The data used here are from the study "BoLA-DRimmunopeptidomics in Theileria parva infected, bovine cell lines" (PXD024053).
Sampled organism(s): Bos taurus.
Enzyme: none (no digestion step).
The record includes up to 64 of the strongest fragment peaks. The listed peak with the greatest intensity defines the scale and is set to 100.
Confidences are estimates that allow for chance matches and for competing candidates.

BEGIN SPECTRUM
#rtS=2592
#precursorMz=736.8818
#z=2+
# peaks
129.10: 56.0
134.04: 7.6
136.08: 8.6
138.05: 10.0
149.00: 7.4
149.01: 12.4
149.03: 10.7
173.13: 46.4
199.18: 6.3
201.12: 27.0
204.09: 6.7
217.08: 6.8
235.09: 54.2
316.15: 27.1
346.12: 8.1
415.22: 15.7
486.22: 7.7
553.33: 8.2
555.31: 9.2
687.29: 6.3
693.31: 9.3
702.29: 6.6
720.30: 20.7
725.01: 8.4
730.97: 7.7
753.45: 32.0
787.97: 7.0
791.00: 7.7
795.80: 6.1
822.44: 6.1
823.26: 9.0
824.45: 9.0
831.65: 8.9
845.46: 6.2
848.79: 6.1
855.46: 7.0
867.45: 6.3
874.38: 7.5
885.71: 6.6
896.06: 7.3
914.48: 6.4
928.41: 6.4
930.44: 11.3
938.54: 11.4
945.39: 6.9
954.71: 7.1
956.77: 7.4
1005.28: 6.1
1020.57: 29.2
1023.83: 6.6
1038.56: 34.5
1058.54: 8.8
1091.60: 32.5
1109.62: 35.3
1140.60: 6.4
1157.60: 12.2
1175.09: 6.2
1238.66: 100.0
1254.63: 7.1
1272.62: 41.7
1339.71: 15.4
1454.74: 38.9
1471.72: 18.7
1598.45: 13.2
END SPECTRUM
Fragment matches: b12 1238.66, y2 235.09, a2 173.13, y12 1272.62, b11 1109.62, b11-H2O 1091.60, b7 753.45, b10-H2O 1020.57, b3 316.15, b2 201.12, y7 720.30, b4 415.22, b13 1339.71, y11 1157.60, y9 930.44, b11(2+) 555.31, y10 1058.54, y3-H2O 346.12, internal PSTAE 486.22, y1 134.04, y12-H2O 1254.63, y2-H2O 217.08, y7-H2O 702.29
Sequence: TVDVKPLPSTAETD
Posterior probability: 0.99
Calculated mass: 1471.7406 Da | Error: +5.7 ppm | Share of listed intensity explained: 56% | Neutral mass: 1471.749 Da | Order not shown by the fragments: T1-V2, P6-L7, P8-A11